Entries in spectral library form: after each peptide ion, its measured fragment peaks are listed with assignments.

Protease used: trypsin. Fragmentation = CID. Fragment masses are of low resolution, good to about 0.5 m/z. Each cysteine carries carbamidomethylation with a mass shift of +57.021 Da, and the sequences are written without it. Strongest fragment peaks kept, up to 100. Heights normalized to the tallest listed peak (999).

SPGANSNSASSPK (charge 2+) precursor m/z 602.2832
<peaks>
184.99;36 [b2]
198.05;29
212.98;37
227.08;38 [y2-NH3]
234.20;51
238.05;35
242.17;40
244.10;151 [y2]
245.12;53
257.81;62
262.01;652
285.02;32 [a4]
295.07;35 [b4-H2O]
300.10;36
303.10;57
306.96;27
312.95;102 [b4]
314.02;27
325.14;35
330.96;40
338.15;46
342.14;54
343.12;27
344.07;72
344.89;31
355.96;53
358.18;46
359.95;39
361.08;55
362.09;55
373.10;76
374.26;81
378.21;26
383.84;31
387.21;34
399.23;30
400.23;26
410.23;44
418.23;39 [y4]
421.35;36
428.14;71
438.09;40
447.03;30
451.04;28
452.03;36
454.42;84
456.13;274
470.11;31
473.15;91
474.27;583
487.94;38
488.92;36
491.17;26
504.33;35
508.03;29
509.87;66
512.26;33
531.19;32
536.67;31
537.55;54
539.80;30
549.12;58
550.20;47
558.54;164 [y12++]
559.18;38
560.38;38
566.17;147
566.83;55
567.88;58
569.53;44
570.30;45
575.67;129
577.51;32
578.26;53
579.77;145
583.17;68
584.17;999
585.17;596
586.13;257
591.30;29
592.16;49
592.99;97 [p-H2O++]
610.05;36
644.91;26
680.81;37
717.51;27
768.84;27
770.19;30
777.28;129 [y8]
792.32;34
801.62;38
891.31;396 [y9]
892.10;141
942.24;28
959.20;67
962.46;48 [y10]
1004.64;29
1019.27;190 [y11]
1020.35;27 [y11 isotope]
1103.61;31
</peaks>
Conf.: confident, 99%

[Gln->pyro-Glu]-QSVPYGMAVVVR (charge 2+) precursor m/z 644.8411
<peaks>
274.09;73 [y2]
373.13;174 [y3]
472.16;116 [y4]
496.32;999 [y9++]
502.53;44
530.20;44 [a5]
531.35;63
535.37;76
543.22;512 [y5]
544.19;81 [y5 isotope]
545.53;83
548.43;68
558.14;114 [b5]
559.23;95
565.60;46
572.37;45
574.88;84
580.98;186
581.88;96
583.25;46
587.25;77
588.12;45
589.34;123 [y11++]
590.54;57
591.84;59
596.21;55
597.05;68 [b6-H2O]
598.98;81
599.92;53
601.52;89
602.34;53
603.28;212
604.82;95
606.96;61
607.84;80
608.90;82
611.87;59
615.17;106 [b6]
616.03;51 [b6 isotope]
618.34;88
619.14;55
622.22;55
623.89;74
626.26;125
627.13;62
628.00;73
629.04;85
631.43;101
632.48;139
634.08;56
635.83;262 [p-H2O++]
637.01;72
683.46;64
684.45;64
686.65;62
688.40;72
690.42;47
695.38;49
703.63;54
705.45;44
706.61;46
707.85;73
716.40;56
718.18;55 [a7]
719.77;53
728.70;135
731.26;156 [y7]
732.47;51
733.33;62
743.71;64
744.73;65
746.08;296 [b7]
747.14;99 [b7 isotope]
752.47;171
753.41;79
754.54;50
755.89;86
769.24;61
770.23;78
783.40;56
793.73;51
795.94;61
799.21;76 [b8-H2O]
802.32;84
808.77;60
809.38;52
817.22;99 [b8]
819.89;49
836.44;83
850.41;55
874.27;207
874.90;237
902.57;47
903.35;54
916.19;170 [b9]
917.23;73 [b9 isotope]
1015.39;138 [b10]
1114.48;143 [b11]
1115.42;79 [b11 isotope]
1116.31;49
</peaks>
Conf.: confident, 99%